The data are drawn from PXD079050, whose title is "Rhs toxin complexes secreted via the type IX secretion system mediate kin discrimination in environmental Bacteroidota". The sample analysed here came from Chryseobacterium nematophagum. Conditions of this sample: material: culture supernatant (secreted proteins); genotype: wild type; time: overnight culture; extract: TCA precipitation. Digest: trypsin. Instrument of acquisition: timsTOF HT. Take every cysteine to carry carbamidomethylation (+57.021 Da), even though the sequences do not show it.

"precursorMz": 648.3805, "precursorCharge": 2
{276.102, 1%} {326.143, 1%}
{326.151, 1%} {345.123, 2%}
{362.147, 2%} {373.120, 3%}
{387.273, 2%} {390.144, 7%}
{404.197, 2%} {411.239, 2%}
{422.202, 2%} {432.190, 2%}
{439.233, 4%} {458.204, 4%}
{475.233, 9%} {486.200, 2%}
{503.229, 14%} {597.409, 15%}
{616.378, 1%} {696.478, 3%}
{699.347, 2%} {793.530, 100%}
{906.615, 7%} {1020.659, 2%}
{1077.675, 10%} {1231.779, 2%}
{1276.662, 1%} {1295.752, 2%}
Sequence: AM(ox)GNIPVPIIVR
How sure: 99%
Theoretical neutral mass: 1294.7431 Da
Precursor mass error: +2.6 ppm
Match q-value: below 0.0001
Labelled peaks: 276.102: b(3), 362.147: a(4), 373.120: b(4)-NH3, 387.273: y(3), 390.144: b(4), 432.190: int M(ox)GNI, 439.233: b(5)-CH4SO, 475.233: a(5), 486.200: b(5)-NH3, 503.229: b(5), 597.409: y(5), 616.378: precursor-CH4SO²⁺, 696.478: y(6), 699.347: b(7), 793.530: y(7), 906.615: y(8), 1020.659: y(9), 1077.675: y(10), 1295.752: precursor